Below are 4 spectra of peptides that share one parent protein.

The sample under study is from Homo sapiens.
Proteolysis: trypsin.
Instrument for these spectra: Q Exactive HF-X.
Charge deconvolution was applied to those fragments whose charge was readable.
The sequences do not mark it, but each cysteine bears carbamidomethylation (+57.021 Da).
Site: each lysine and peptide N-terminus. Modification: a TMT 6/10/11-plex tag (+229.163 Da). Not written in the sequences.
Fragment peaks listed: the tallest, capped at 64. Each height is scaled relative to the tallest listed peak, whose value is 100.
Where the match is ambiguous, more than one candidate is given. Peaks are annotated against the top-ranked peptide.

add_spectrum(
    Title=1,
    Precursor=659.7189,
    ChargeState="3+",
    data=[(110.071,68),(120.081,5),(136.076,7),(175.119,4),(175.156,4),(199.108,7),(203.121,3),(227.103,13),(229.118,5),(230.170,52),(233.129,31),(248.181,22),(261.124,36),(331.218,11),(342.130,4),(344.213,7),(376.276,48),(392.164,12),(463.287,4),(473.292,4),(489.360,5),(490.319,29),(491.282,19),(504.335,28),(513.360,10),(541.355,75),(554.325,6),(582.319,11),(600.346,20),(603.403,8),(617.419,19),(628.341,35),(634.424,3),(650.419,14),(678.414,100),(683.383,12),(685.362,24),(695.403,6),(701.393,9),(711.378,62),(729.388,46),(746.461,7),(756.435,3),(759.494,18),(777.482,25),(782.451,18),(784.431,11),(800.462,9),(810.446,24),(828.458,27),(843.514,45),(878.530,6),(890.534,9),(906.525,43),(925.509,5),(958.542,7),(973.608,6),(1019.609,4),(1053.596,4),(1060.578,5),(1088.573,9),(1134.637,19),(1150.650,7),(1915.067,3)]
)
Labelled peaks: 110.071 imm(H), 199.108 int PE-CO, 227.103 int PE, 229.118 int VE, 230.170 whole tag, 331.218 b1, 342.130 int DPE, 376.276 y1, 504.335 y2, 513.360 a3, 541.355 b3, 617.419 y3, 650.419 a4, 678.414 b4, 746.461 y4, 777.482 b5, 843.514 y5, 878.530 a6, 906.525 b6, 958.542 y6, 1019.609 b7, 1134.637 b8
Sequences that fit: {"TPLHVEIDPEIQK": "almost certain"}

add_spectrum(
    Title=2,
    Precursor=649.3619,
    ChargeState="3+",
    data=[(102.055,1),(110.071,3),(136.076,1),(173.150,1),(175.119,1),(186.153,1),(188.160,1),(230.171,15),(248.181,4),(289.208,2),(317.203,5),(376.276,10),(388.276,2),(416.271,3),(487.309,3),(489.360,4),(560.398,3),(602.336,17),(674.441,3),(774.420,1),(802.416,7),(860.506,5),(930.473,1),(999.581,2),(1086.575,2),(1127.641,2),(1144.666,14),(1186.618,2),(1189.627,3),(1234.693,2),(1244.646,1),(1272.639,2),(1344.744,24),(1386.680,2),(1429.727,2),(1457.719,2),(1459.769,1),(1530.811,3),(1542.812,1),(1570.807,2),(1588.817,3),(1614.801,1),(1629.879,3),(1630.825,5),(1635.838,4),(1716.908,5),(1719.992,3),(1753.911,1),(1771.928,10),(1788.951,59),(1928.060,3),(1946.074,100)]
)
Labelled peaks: 102.055 imm(E), 230.171 whole tag, 289.208 a1, 317.203 b1, 376.276 y1, 388.276 a2, 416.271 b2, 487.309 b3, 489.360 y2, 560.398 y3, 602.336 b4, 674.441 y4, 774.420 a6, 802.416 b6, 860.506 y6, 930.473 b7, 999.581 y7-NH3, 1086.575 b8, 1127.641 y8-NH3, 1144.666 y8, 1244.646 a10, 1272.639 b10, 1344.744 y10, 1386.680 b11, 1429.727 a12, 1457.719 b12, 1459.769 y11, 1530.811 y12, 1542.812 a13, 1570.807 b13, 1629.879 y13, 1946.074 precursor
Sequences that fit: {"SVADAEQRGENALK": "almost certain"}

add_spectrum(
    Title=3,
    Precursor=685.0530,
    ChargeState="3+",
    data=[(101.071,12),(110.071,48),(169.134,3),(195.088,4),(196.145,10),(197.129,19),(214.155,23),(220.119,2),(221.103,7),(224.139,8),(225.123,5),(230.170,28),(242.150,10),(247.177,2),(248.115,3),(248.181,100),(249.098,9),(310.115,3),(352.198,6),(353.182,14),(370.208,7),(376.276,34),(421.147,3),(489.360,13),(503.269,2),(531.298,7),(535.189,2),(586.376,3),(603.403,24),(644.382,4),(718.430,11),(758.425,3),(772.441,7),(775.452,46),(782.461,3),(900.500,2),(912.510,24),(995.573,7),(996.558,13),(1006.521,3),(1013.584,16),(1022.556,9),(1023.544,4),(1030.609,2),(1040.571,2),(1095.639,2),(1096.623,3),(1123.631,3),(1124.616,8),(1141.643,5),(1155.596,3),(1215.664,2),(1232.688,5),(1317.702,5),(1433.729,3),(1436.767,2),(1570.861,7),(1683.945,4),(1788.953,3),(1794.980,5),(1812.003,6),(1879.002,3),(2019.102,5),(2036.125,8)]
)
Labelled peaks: 101.071 imm(Q), 110.071 imm(H), 195.088 int HG, 214.155 int LQ-CO, 230.170 whole tag, 242.150 int LQ, 310.115 int HGD, 376.276 y1, 489.360 y2, 586.376 y3-NH3, 603.403 y3, 718.430 y4, 758.425 y5-NH3, 775.452 y5, 782.461 b5-NH3, 912.510 y6, 995.573 b7-H2O, 996.558 b7-NH3, 1013.584 b7, 1022.556 y7-H2O, 1023.544 y7-NH3, 1040.571 y7, 1123.631 b8-H2O, 1124.616 b8-NH3, 1141.643 b8, 1155.596 y8, 1317.702 b10-H2O, 1433.729 b11-NH3, 1436.767 y11-H2O
Sequences that fit: {"QLQISVDQHGDNLK": "almost certain"}

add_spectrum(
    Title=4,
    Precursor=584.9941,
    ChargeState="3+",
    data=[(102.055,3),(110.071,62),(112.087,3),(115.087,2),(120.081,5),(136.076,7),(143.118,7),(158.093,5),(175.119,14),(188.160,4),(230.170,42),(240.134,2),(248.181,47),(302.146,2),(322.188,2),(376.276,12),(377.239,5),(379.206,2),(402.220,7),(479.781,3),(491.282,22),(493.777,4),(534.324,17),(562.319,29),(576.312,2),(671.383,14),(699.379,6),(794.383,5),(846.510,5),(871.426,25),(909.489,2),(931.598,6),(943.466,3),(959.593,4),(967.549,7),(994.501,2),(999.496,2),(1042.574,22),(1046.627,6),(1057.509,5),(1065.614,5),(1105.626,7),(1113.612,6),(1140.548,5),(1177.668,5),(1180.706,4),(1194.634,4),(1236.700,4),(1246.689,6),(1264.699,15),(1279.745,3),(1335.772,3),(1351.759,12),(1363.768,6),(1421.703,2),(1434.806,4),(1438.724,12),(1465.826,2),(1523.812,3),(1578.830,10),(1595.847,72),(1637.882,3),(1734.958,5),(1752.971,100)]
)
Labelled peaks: 112.087 imm(R-NH3), 158.093 y1-NH3, 175.119 y1, 230.170 whole tag, 302.146 y3-NH3, 402.220 b2, 576.312 y6, 794.383 y8, 846.510 b4, 931.598 a5, 959.593 b5, 994.501 y10, 1046.627 b6, 1177.668 b7, 1236.700 a8, 1246.689 b8-H2O, 1264.699 b8, 1335.772 a9, 1351.759 y11, 1363.768 b9, 1434.806 b10, 1752.971 precursor
Sequences that fit: {"GN[Deamidated]KSISMSVAGSR": "almost certain"}

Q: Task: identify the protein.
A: Keratin, type II cytoskeletal 4 (KRT4, P19013).

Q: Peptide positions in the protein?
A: GNKSISMSVAGSR (57-69), TPLHVEIDPEIQK (120-132), QLQISVDQHGDNLK (336-349), SVADAEQRGENALK (382-395).

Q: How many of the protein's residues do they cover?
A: The peptides include 54 of the 520 residues of the protein (10%).